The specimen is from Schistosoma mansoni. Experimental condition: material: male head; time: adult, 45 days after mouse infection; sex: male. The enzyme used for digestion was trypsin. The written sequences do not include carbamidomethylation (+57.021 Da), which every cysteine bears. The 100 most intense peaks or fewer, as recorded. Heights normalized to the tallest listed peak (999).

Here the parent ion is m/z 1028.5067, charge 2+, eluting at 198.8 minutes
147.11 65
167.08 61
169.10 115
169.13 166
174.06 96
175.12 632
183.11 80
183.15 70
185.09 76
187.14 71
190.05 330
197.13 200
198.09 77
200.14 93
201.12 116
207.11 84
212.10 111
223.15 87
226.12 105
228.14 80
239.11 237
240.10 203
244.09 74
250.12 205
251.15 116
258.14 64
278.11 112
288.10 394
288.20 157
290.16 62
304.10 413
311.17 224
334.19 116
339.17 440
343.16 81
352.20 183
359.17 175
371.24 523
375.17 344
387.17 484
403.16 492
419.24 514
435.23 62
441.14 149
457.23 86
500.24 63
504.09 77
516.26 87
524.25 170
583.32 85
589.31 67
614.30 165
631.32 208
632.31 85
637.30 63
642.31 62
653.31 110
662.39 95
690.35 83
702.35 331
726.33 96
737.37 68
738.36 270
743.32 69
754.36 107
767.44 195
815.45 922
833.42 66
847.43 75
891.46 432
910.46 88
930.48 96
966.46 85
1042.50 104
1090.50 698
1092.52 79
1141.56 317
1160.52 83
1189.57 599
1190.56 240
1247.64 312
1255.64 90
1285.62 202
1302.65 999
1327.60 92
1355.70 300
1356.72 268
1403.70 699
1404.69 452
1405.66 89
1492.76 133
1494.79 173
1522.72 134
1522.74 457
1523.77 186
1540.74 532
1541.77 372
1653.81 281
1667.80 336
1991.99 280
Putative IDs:
* [Acetyl]-M[Oxidation]NVLHTIVCDIAPDMLR | firm
Formula: C87H146N24O27S3; Protein: CDGSH iron-sulfur domain-containing protein 2 homologue (Q15ES6); Position in protein: 1-17; Species: Schistosoma mansoni; Neutral mass: 2054.999 Da; Order taken from the database: L4-H5
Labelled peaks: 175.12 [y1], 288.20 [y2], 419.24 [y3], 631.32 [y5], 702.35 [y6], 815.45 [y7], 930.48 [y8], 1090.50 [y9], 1189.57 [y10], 1302.65 [y11], 1403.70 [y12], 190.05 [b1], 304.10 [b2], 403.16 [b3], 653.31 [b5], 754.36 [b6], 1522.74 [b13], 516.26 [y4-H2O], 614.30 [y5-NH3], 457.23 [y8-NH3++], 1285.62 [y11-NH3], 240.10 [b2-CH4SO], 339.17 [b3-CH4SO], 589.31 [b5-CH4SO], 375.17 [a3], 169.10 [int AP], 223.15 [int LH-CO], 239.11 [int HT], 251.15 [int LH], 334.19 [int LHT-H2O], 352.20 [int LHT], 1404.69 [y12 M+1]